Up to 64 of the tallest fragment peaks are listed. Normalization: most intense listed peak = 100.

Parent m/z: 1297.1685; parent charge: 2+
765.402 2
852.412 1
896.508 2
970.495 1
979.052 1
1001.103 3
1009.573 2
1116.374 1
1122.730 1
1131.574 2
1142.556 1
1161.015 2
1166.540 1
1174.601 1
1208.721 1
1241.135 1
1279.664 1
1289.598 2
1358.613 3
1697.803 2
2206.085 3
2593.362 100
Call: LPEGSVSLIILLTDGDPTVGETNPR [60%]
Ions assigned: 765.402 = b8-H2O+, 896.508 = b9+, 970.495 = y9+, 1009.573 = b10+, 1142.556 = y11+, 1358.613 = y13+, 2593.362 = p+

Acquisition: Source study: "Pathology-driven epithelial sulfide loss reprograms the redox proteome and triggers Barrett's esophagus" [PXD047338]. This sample is of Homo sapiens origin. Biopsies lysed in HEN buffer with NBF-Cl; persulfidated proteins enriched (dimedone-based switch) or total proteome after methanol/chloroform precipitation; trypsin digestion, HLB desalting; nanoLC C18 gradient, timsTOF Pro 2 PASEF DDA; PEAKS Online. Sample conditions: material: esophageal biopsy. Proteolysis: trypsin. What were the spectra measured on? timsTOF Pro 2.